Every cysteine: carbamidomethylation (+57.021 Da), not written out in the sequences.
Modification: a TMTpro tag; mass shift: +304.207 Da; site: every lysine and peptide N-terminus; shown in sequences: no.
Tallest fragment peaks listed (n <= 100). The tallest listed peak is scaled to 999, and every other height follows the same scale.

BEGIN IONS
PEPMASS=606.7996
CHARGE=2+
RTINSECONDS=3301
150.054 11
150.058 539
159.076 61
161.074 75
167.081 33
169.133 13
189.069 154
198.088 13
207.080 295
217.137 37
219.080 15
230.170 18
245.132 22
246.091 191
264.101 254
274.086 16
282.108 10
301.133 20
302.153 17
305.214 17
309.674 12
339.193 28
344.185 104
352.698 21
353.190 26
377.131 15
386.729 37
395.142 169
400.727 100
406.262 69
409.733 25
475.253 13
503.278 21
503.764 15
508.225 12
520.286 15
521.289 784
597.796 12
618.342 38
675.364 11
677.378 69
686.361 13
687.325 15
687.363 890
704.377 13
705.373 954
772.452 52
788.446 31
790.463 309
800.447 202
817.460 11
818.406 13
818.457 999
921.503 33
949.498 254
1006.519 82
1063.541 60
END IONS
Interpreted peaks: y1 +M at 150.058, y2 +G at 207.080, y3 +G at 264.101, y4 +M at 395.142, y5 +I at 508.225, b1 +T at 406.262, b2 +D at 521.289, b3 +P at 618.342, b4 +S at 705.373, b5 +I at 818.457, b6 +M at 949.498, b7 +G at 1006.519, b8 +G at 1063.541, y2-H2O at 189.069, y3-H2O at 246.091, y4-H2O at 377.131, b2-H2O at 503.278, b4-H2O at 687.363, b5-H2O at 800.447, a4 at 677.378, a5 at 790.463, a6 at 921.503, prec-H2O 2+ at 597.796, internal IM-CO at 217.137, internal IM at 245.132, internal IMG at 302.153, intact tag at 305.214
Rank 1: TDPSIMGGM
How sure: secure
Other contenders: none
Mods: only the fixed ones
Chemical formula: C44[13C]7H86N10[15N]2O17S2
Calculated monoisotopic mass: 1211.5851 Da
Intensity explained: 89%
Bond coverage: 8 of 8
Protein: ATP synthase peripheral stalk subunit OSCP, mitochondrial (Atp5po, Q9DB20)
Position in protein: 177-185
Species: Mus musculus
Measured neutral mass: 1211.585 Da

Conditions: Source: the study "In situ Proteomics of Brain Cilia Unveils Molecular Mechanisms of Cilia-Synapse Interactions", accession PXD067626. The sample originates from Mus musculus. Conditions of this sample: extract: streptavidin-enriched biotinylated proteins; fraction: fraction 4. Proteins were cut into peptides with trypsin. The peptide ions were fragmented by HCD.